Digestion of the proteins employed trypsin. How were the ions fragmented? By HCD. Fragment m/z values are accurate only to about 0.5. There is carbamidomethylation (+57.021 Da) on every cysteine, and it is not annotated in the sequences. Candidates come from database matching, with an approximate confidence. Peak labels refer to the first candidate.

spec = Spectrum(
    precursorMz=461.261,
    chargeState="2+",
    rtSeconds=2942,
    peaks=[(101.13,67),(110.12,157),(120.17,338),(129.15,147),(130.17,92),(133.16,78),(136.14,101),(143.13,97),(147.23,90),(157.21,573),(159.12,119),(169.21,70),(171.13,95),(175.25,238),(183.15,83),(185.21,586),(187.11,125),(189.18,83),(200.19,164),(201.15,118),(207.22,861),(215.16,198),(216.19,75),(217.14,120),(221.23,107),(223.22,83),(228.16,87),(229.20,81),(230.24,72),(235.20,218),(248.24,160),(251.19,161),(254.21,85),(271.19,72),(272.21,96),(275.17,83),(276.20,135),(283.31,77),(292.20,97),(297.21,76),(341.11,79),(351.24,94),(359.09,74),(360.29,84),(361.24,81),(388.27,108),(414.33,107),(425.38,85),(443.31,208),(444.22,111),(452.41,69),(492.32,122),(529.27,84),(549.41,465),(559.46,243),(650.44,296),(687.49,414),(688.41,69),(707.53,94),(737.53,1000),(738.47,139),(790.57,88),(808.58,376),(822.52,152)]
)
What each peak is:
175.25: y(1)
492.32: y(4)
549.41: y(5)
650.44: y(6)
737.53: y(7)
808.58: y(8)
185.21: b(2)
272.21: b(3)
271.19: y(2)-NH3
254.21: b(3)-H2O
157.21: a(2) or y(1)-H2O
452.41: precursor-H2O²⁺
120.17: immonium F
738.47: y(7) 13C
What it could be:
* LASTGGFLR: confident, 99%
Mods: none
Molecular formula: C41H68N12O12
Share of listed intensity explained: 40%
Taxon: Deinococcus radiodurans
Stretches of unproven order: G6-L8